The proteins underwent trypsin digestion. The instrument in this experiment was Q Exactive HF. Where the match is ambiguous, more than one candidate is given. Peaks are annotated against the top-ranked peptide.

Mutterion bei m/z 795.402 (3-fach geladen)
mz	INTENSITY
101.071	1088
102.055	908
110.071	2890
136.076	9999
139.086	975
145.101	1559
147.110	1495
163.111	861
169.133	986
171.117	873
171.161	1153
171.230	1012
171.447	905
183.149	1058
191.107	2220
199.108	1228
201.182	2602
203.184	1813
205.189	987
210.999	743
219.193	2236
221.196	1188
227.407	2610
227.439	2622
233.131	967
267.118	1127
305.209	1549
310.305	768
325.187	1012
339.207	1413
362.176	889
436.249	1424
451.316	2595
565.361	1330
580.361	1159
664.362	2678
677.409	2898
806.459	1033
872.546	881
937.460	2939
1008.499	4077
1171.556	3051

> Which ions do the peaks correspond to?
[(451.316, "y1"), (580.361, "y2"), (677.409, "y3"), (339.207, "y3 2+"), (806.459, "y4"), (436.249, "b1"), (664.362, "b3"), (937.460, "b6"), (1008.499, "b7"), (1171.556, "b8"), (102.055, "immonium E"), (136.076, "immonium Y"), (305.209, "intact tag")]

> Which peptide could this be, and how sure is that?
(+304.21)-MIDTGDAYIYMEPEK(+304.21)
Probability: 0.99

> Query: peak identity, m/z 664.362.
At m/z 664.362 the ion is b3, which denotes the first 3 residues (MID), charge 1+.

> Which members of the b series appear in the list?
b1, b3, b6, b7 and b8.

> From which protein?
Leucine--tRNA ligase, cytoplasmic (LARS1, A0A452ENN3), residues 498 to 512.

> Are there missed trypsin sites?
The peptide contains none.